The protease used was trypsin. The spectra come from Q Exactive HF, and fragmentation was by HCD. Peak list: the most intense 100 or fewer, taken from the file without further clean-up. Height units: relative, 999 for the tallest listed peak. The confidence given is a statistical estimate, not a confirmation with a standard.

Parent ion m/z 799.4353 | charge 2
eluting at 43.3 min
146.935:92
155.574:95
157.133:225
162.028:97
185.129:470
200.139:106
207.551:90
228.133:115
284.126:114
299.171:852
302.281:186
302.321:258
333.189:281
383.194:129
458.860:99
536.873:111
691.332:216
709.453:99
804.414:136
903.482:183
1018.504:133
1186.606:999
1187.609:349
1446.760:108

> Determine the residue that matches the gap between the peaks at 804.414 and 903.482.
The spacing comes out at 99.068. That corresponds to valine (V), residue mass 99.068.

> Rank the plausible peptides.
ALNLPADVLATADGTR - 99%

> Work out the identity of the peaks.
y3 at 333.189; y7 at 691.332; y8 at 804.414; y9 at 903.482; y10 at 1018.504; y12 at 1186.606; b2 at 185.129; b3 at 299.171; a2 at 157.133; int. LN-28 at 200.139; int. LN at 228.133; y12 isotope at 1187.609

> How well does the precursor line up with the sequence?
theoretical_mz=799.4308; error=+5.6 ppm.